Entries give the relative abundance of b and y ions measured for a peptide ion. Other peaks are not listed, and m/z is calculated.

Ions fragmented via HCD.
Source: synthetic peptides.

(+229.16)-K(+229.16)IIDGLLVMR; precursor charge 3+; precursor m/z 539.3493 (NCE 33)
175.1190/50 (y1)
203.1176/2 (y3++)
294.2177/26 (b1++)
306.1594/4 (y2)
350.7597/32 (b2++)
405.2278/4 (y3)
407.3018/26 (b3++)
464.8152/100 (b4++)
493.3260/15 (b5++)
515.3099/1 (y9++)
518.3119/9 (y4)
549.8680/59 (b6++)
587.4281/3 (b1)
606.4100/77 (b7++)
631.3960/2 (y5)
655.9442/35 (b8++)
688.4174/45 (y6)
721.4645/9 (b9++)
803.4444/13 (y7)
916.5284/9 (y8)
1029.6125/5 (y9)
1098.7288/1 (b6)
1211.8127/1 (b7)

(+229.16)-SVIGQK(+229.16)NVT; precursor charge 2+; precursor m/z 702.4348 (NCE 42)
317.2022/97 (b1)
416.2707/100 (b2)
529.3547/55 (b3)
536.3500/19 (b6++)
544.3373/2 (y8++)
586.3762/29 (b4)
593.3714/58 (b7++)
642.9056/8 (b8++)
690.4348/21 (y4)
714.4348/36 (b5)
818.4933/6 (y5)
875.5148/37 (y6)
988.5989/20 (y7)
1087.6672/7 (y8)
1185.7356/2 (b7)

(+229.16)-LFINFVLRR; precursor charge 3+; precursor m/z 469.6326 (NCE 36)
166.1137/3 (y2++)
175.1190/76 (y1)
222.6557/6 (y3++)
272.1899/6 (y4++)
331.2201/4 (y2)
343.2543/43 (b1)
345.7241/8 (y5++)
402.7456/8 (y6++)
444.3041/17 (y3)
459.2876/6 (y7++)
490.3227/100 (b2)
532.8218/19 (y8++)
543.3726/7 (y4)
603.4067/42 (b3)
616.8895/11 (b8++)
690.4410/5 (y5)
717.4497/57 (b4)
804.4839/7 (y6)
864.5181/14 (b5)
917.5679/3 (y7)
963.5865/5 (b6)
1076.6705/4 (b7)